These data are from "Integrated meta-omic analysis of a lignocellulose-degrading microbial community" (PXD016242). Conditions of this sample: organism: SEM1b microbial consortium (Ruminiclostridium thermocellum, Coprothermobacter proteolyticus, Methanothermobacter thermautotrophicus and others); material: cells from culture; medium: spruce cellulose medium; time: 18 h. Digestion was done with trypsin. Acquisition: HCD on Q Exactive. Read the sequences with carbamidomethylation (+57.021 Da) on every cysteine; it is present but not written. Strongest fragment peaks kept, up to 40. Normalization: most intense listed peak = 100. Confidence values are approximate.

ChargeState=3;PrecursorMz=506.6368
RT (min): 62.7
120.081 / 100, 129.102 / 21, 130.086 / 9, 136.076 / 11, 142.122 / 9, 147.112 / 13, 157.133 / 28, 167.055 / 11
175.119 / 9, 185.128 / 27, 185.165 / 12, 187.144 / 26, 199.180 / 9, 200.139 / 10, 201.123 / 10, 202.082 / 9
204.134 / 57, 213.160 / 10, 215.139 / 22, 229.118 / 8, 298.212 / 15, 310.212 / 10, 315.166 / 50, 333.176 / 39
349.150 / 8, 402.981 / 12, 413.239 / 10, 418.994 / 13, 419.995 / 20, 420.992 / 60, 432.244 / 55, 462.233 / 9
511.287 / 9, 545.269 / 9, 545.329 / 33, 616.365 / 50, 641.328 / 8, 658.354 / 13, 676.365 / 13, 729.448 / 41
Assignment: LTLSNFLLAIVEGK (99%)
Modified residues: none
Elemental formula: C71H120N16O20
Theoretical neutral mass: 1516.8865 Da
Precursor error: +1.4 ppm
Bonds covered: 9 of 13
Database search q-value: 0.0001
Source protein: DAK2 domain protein (COPRO5265_0277, B5Y797)
Residues: 106-119
Taxon: Coprothermobacter proteolyticus
Order taken from the database: L1-T2, L3-F6
Peak assignments:
120.081 / 100 imm(F), 129.102 / 21 y1-H2O, 130.086 / 9 y1-NH3, 136.076 / 11 ?, 142.122 / 9 ?, 147.112 / 13 y1, 157.133 / 28 internal-LA-CO, 167.055 / 11 ?
175.119 / 9 ?, 185.128 / 27 internal-LA, 185.165 / 12 internal-IV-CO, 187.144 / 26 a2, 199.180 / 9 ?, 200.139 / 10 ?, 201.123 / 10 internal-LS, 202.082 / 9 internal-SN
204.134 / 57 y2, 213.160 / 10 internal-IV, 215.139 / 22 b2, 229.118 / 8 internal-VE, 298.212 / 15 internal-LLA, 310.212 / 10 b3-H2O, 315.166 / 50 y3-H2O, 333.176 / 39 y3
349.150 / 8 internal-SNF, 402.981 / 12 ?, 413.239 / 10 internal-AIVE, 418.994 / 13 ?, 419.995 / 20 ?, 420.992 / 60 ?, 432.244 / 55 y4, 462.233 / 9 internal-LSNF
511.287 / 9 b5-H2O, 545.269 / 9 ?, 545.329 / 33 y5, 616.365 / 50 y6, 641.328 / 8 ?, 658.354 / 13 b6-H2O, 676.365 / 13 b6, 729.448 / 41 y7